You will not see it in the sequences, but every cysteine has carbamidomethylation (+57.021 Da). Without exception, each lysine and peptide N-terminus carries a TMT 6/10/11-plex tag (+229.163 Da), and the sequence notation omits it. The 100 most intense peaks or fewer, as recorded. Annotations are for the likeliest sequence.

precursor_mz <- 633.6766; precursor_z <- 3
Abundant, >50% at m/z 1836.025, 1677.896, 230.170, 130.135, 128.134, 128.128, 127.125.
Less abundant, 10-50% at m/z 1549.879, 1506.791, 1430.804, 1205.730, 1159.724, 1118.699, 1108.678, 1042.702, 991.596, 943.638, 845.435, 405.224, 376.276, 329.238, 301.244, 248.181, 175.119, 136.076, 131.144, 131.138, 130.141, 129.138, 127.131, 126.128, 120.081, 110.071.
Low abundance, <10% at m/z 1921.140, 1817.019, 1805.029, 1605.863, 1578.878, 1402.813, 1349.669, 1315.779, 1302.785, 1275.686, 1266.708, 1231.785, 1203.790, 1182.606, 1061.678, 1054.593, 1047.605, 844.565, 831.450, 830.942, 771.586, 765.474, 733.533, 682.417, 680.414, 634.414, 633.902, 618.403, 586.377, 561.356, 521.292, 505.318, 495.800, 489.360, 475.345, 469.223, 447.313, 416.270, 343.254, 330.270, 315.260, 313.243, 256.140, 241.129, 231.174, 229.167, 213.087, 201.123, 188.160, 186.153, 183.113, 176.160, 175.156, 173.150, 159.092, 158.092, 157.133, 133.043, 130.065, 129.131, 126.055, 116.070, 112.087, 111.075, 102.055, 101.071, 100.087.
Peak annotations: y1 (175.119), y3 (469.223), y6 (1054.593), b1 (329.238), b2 (416.270), b5 (845.435), b7 (1315.779), b8 (1430.804), y1-17 (158.092), y3-64 (405.224), y10-64 (1506.791), a1 (301.244), a8 (1402.813), Q immonium (101.071), R-17 immonium (112.087), F immonium (120.081), W immonium (159.092), cleaved tag (230.170), tag reporter (126.128), tag reporter (127.125), tag reporter (127.131), tag reporter (128.128), tag reporter (128.134), tag reporter (129.131), tag reporter (129.138), tag reporter (130.135), tag reporter (130.141), tag reporter (131.138), tag reporter (131.144), cleaved tag isotope (231.174)
Assignment: VSWQDLKDFM[Oxidation]R (98%)
PTMs: oxidation on M10
Monoisotopic mass: 1898.0126 Da
Precursor mass error: -2.4 ppm
Matched intensity: 58%
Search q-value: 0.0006
Protein: Serine/arginine-rich splicing factor 5 (SRSF5, Q13243)
Protein positions: 119-129
Neutral mass: 1898.008 Da
Order not shown by the fragments: W3-D5, L6-K7, F9-M10

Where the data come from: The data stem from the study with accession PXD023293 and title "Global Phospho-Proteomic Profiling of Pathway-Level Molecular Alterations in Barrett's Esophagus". Source species: Homo sapiens. Sample details: material: esophageal biopsy; multiplexed: Barrett's esophagus, paired adjacent normal and non-Barrett's control biopsies. The protease here was trypsin. The instrument was Q Exactive HF-X. Charge deconvolution was applied to those fragments whose charge was readable.